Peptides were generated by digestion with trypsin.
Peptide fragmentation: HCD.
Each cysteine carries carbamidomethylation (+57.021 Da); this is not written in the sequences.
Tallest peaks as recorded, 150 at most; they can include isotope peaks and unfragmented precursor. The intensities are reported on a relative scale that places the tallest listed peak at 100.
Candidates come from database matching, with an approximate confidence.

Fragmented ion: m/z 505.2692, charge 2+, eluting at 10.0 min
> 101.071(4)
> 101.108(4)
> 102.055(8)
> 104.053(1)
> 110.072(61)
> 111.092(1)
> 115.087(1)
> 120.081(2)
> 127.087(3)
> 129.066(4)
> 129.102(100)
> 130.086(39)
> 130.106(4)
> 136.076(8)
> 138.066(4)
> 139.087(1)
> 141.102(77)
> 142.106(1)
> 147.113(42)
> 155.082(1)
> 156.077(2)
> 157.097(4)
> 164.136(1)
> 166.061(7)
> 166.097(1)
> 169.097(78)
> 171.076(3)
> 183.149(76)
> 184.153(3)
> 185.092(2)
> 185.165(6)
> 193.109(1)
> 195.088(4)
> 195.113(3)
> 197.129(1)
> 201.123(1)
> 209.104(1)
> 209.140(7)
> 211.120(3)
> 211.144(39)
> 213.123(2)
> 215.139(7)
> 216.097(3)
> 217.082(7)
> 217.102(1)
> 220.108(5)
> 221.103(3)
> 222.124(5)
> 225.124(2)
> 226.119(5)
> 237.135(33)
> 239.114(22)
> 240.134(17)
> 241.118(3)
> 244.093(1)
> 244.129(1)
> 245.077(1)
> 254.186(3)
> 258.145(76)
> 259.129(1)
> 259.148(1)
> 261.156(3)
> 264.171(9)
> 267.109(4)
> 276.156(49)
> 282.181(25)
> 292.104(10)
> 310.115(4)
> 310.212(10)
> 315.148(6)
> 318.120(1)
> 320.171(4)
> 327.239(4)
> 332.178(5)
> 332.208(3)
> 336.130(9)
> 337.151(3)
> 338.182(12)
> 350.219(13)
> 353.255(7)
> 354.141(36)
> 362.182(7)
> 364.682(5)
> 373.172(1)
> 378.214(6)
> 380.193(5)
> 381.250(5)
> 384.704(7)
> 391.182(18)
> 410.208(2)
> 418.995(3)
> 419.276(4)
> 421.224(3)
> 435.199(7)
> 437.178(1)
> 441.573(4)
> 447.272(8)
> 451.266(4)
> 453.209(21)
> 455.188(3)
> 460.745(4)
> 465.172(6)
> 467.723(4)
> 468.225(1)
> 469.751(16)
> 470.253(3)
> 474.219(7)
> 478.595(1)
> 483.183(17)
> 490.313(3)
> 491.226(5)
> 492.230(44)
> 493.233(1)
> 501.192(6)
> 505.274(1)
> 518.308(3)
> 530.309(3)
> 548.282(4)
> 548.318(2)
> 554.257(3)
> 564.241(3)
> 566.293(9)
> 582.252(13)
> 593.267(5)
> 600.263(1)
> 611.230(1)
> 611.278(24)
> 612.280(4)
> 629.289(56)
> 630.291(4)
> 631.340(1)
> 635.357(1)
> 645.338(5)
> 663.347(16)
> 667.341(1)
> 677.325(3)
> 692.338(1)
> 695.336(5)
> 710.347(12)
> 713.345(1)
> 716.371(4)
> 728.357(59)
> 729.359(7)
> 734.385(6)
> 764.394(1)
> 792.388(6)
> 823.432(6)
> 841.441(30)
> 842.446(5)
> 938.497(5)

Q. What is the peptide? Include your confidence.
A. APIVHTDEK
P(correct): 99%
Next best: none in contention

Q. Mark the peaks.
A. y1+ = 147.113, y2+ = 276.156, y3+ = 391.182, y4+ = 492.230, y5+ = 629.289, y5++ = 315.148, y6+ = 728.357, y6++ = 364.682, y7+ = 841.441, y7++ = 421.224, y8+ = 938.497, y8++ = 469.751, b2+ = 169.097, b3+ = 282.181, b4+ = 381.250, b5+ = 518.308, b7+ = 734.385, y1-H2O+ = 129.102, y1-NH3+ = 130.086, y2-H2O+ = 258.145, y2-NH3+ = 259.129, y3-H2O+ = 373.172, y4-H2O+ = 474.219, y5-H2O+ = 611.278, y6-H2O+ = 710.347, y7-H2O+ = 823.432, y8-H2O++ = 460.745, b3-H2O+ = 264.171, b7-H2O+ = 716.371, a2+ = 141.102, a3+ = 254.186, a4+ = 353.255, a5+ = 490.313, internal PI-CO = 183.149, internal VH-CO = 209.140, internal HT-CO = 211.120, internal PI = 211.144, internal TD = 217.082, internal HT-H2O = 221.103, internal VH = 237.135, internal HT = 239.114, internal DE = 245.077, internal PIV = 310.212, internal VHT-H2O = 320.171, internal HTD-H2O = 336.130, internal VHT = 338.182, internal IVH = 350.219, internal HTD = 354.141, internal PIVH = 447.272, internal IVHT = 451.266, internal VHTD = 453.209, internal HTDE = 483.183, internal PIVHT = 548.318, internal PIVHTD = 663.347, Imm-K = 101.108, Imm-E = 102.055, Imm-H = 110.072, y1-H2O+ M+1 = 130.106, a2+ M+1 = 142.106, internal PI-CO M+1 = 184.153, y2-H2O+ M+1 = 259.148, y8++ M+1 = 470.253, y4+ M+1 = 493.233, y5-H2O+ M+1 = 612.280, y5+ M+1 = 630.291, y6+ M+1 = 729.359, y7+ M+1 = 842.446

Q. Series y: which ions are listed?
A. y1, y2, y3, y4, y5, y6, y7 and y8.

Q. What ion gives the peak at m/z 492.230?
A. m/z 492.230 represents y4+, namely the last 4 residues (TDEK), charge 1+.